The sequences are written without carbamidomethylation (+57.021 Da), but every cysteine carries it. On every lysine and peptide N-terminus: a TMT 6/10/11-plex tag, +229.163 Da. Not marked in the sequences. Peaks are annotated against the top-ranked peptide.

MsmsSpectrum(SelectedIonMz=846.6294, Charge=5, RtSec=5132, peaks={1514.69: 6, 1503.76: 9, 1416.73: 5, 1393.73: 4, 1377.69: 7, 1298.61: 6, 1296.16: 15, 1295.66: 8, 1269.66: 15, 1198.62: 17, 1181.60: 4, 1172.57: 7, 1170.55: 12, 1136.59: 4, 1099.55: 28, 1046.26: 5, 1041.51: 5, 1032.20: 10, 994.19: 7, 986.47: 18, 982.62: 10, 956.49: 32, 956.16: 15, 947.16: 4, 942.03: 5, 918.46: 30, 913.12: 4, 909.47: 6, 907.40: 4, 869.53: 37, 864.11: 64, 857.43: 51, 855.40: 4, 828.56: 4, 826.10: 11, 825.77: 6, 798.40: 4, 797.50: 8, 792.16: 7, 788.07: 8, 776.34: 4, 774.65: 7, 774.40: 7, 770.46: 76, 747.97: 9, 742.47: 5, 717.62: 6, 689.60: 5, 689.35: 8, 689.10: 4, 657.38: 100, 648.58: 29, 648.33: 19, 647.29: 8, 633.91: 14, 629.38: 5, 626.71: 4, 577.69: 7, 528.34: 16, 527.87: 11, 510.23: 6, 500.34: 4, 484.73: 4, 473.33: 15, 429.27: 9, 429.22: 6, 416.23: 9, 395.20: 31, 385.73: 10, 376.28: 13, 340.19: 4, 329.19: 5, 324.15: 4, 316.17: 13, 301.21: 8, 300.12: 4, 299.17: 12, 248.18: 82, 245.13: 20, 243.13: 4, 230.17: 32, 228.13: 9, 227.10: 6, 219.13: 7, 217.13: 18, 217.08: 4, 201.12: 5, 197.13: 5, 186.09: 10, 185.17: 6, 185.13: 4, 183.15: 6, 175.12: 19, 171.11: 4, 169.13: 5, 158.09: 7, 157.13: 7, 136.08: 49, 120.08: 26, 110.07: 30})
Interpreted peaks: 175.12 = y1 +R, 395.20 = y3 +GY, 510.23 = y4 +D, 647.29 = y5 +H, 324.15 = y5(2+), 857.43 = y7 +PI, 429.22 = y7(2+), 986.47 = y8 +E, 1099.55 = y9 +L, 1198.62 = y10 +V, 1269.66 = y11 +A, 1416.73 = y12 +F, 1503.76 = y13 +S, 301.21 = b1 +A, 429.27 = b3 +AG, 528.34 = b4 +V, 657.38 = b5 +E, 770.46 = b6 +I, 869.53 = b7 +V, 982.62 = b8 +L, 158.09 = y1-NH3, 484.73 = y8-H2O(2+), 1181.60 = y10-NH3, 500.34 = a4, 629.38 = a5, 742.47 = a6, 171.11 = int. AV, 217.08 = int. TD, 217.13 = int. PF-CO, 227.10 = int. EP, 228.13 = int. AGV, 243.13 = int. EI, 245.13 = int. PF, 316.17 = int. PFA, 340.19 = int. LEP, 110.07 = imm H, 120.08 = imm F, 136.08 = imm Y, 230.17 = intact tag
Top candidate: AAGVEIVLPFAPGRGDATAEQTDTESFAVLEPIHDGYR
Conf.: 90%
Modifications: only the fixed ones
Molecular formula: C185[13C]4H291N48[15N]O61
Monoisotopic mass: 4228.1280 Da
Precursor mass error: -4.1 ppm
Explained intensity: 52%
Bond coverage: 18 of 37
Taxon: Synechococcus elongatus

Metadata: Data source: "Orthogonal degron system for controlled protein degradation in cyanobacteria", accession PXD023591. organism=Synechococcus elongatus PCC 7942 = FACHB-805. The sample: strain: PCC 7942; method: TMT labelling, nanoLC-MS/MS Q Exactive HF-X, HCD DDA; mixed conditions: uninduced, 2 h induced, 4 h induced degron system (3 replicates each). Cleavage enzyme: trypsin.